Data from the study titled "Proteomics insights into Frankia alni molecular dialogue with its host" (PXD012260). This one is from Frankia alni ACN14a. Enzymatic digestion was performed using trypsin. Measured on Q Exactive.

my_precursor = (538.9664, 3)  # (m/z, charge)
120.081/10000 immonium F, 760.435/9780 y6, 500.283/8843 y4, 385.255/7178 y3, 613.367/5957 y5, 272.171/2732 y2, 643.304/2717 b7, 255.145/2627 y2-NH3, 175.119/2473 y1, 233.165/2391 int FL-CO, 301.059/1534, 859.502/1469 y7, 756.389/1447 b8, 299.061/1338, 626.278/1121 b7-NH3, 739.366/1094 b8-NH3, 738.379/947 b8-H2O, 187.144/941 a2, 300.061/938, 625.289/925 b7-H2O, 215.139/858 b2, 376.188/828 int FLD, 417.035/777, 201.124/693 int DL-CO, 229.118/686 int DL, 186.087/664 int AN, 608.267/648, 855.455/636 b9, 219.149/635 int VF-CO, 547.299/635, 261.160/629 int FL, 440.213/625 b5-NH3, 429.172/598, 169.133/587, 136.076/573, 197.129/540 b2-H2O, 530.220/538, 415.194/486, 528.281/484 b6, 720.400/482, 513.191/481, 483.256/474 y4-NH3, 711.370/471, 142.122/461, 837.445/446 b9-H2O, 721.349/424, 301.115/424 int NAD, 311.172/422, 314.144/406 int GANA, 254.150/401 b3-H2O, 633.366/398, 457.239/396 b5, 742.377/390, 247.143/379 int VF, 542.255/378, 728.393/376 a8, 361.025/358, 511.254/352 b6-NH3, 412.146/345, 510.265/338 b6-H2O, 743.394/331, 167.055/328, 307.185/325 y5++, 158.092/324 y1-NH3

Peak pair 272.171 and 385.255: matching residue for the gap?
Subtraction gives 113.084, which matches the residue mass of leucine or isoleucine (L/I) (113.084).

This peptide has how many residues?
Its length is 15 residues.

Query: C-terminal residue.
Arginine, i.e. R.

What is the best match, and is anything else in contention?
LTGANADLVFLDLPR
Conf.: 99%

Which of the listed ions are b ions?
b2, b5, b6, b7, b8 and b9.

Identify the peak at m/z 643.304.
Ion: b7. m/z: 643.304. Corresponds to the first 7 residues (LTGANAD), charge 1+.